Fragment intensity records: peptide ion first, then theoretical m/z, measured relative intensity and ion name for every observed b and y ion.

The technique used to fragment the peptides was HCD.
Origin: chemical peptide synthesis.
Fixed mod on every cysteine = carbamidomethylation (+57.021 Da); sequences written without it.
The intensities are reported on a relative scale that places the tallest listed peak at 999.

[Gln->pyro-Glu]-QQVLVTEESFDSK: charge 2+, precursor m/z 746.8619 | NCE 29
147.113	200	y1
234.145	60	y2
240.098	180	b2
339.166	979	b3
349.172	70	y3
452.250	470	b4
471.706	40	y8^2
496.240	60	y4
551.319	110	b5
583.272	160	y5
652.366	80	b6
712.315	110	y6
841.357	120	y7
942.405	999	y8
1041.474	440	y9
1154.558	130	y10

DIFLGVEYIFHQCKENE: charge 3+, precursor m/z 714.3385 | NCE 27
148.060	70	y1
229.118	380	b2
262.103	20	y2
376.187	430	b3
391.146	10	y3
472.698	20	y7^2
489.271	60	b4
519.241	10	y4
546.232	20	y8^2
546.292	30	b5
602.774	20	y9^2
679.272	30	y5
684.306	80	y10^2
748.827	170	y11^2
798.362	120	y12^2
807.330	10	y6
826.872	999	y13^2
883.414	380	y14^2
944.389	50	y7
956.949	340	y15^2
1091.458	50	y8
1204.542	20	y9

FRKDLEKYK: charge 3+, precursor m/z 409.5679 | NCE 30
147.113	619	y1
216.640	60	b3^2
219.639	40	y3^2
274.153	899	b4^2
284.160	30	y4^2
304.177	130	b2
310.176	529	y2
330.695	250	b5^2
340.703	390	y5^2
395.216	120	b6^2
398.216	200	y6^2
432.272	240	b3
438.271	380	y3
459.264	639	b7^2
462.263	50	y7^2
540.314	150	y8^2
540.795	569	b8^2
547.299	999	b4
567.314	519	y4
660.383	130	b5
680.398	190	y5
789.425	460	b6
795.425	50	y6
917.520	90	b7

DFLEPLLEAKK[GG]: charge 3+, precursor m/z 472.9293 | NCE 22
261.156	30	y1
263.103	350	b2
351.711	30	y5^2
376.187	100	b3
389.251	20	y2
408.253	20	y6^2
456.779	999	y7^2
460.288	110	y3
505.229	80	b4
521.301	120	y8^2
577.843	180	y9^2
589.330	190	y4
602.282	30	b5
702.414	140	y5
715.366	50	b6
815.499	30	y6
912.551	140	y7

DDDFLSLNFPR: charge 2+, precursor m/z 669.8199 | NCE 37
175.119	110	y1
231.061	430	b2
272.172	240	y2
346.088	769	b3
419.240	120	y3
493.157	50	b4
533.283	200	y4
646.367	220	y5
733.399	999	y6
846.483	579	y7
993.552	140	y8
1108.579	60	y9

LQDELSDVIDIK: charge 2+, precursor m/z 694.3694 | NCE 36
147.113	500	y1
242.150	859	b2
260.197	999	y2
357.177	340	b3
375.224	719	y3
486.219	150	b4
488.308	529	y4
587.376	360	y5
599.304	20	b5
702.403	240	y6
789.435	689	y7
801.362	20	b7
900.431	30	b8
902.519	290	y8
1031.562	180	y9
1146.589	559	y10
1274.647	20	y11

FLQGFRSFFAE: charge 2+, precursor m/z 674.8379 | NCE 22
148.060	410	y1
219.098	799	y2
261.160	599	b2
366.166	390	y3
389.218	370	b3
446.240	40	b4
480.732	20	y8^2
492.259	60	b8^2
513.234	40	y4
544.762	999	y9^2
565.793	310	b9^2
593.308	50	b5
600.266	70	y5
601.311	709	b10^2
749.409	120	b6
756.367	70	y6
836.441	50	b7
903.436	90	y7
960.457	669	y8
983.510	370	b8
1088.516	639	y9
1130.578	470	b9
1201.600	210	y10

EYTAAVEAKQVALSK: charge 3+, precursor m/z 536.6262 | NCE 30
147.113	90	y1
234.145	200	y2
293.113	50	b2
347.229	80	y3
387.248	30	y7^2
418.266	100	y4
422.766	160	y8^2
487.287	170	y9^2
517.334	70	y5
536.822	509	y10^2
572.340	999	y11^2
607.859	729	y12^2
645.393	130	y6
658.383	679	y13^2
739.914	40	y14^2
773.488	80	y7
844.525	160	y8
973.568	200	y9
1072.636	30	y10

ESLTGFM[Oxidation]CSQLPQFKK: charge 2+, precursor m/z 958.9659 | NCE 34
147.113	90	y1
217.082	110	b2
275.208	140	y2
330.166	30	b3
422.276	200	y3
431.214	20	b4
550.335	40	y4
635.304	40	b6
641.818	20	y10^2
647.388	999	y5
760.472	150	y6
794.387	40	y13^2
888.530	40	y7
975.562	120	y8
1135.593	190	y9
1282.628	70	y10
1486.718	50	y12
1587.766	20	y13

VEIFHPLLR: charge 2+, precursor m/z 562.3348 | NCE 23
175.119	110	y1
229.118	579	b2
318.203	170	y5^2
342.202	370	b3
391.737	290	y6^2
448.279	999	y7^2
489.271	130	b4
498.340	869	y4
512.801	380	y8^2
626.330	470	b5
635.399	739	y5
782.467	679	y6
895.551	460	y7
949.551	60	b8
1024.594	50	y8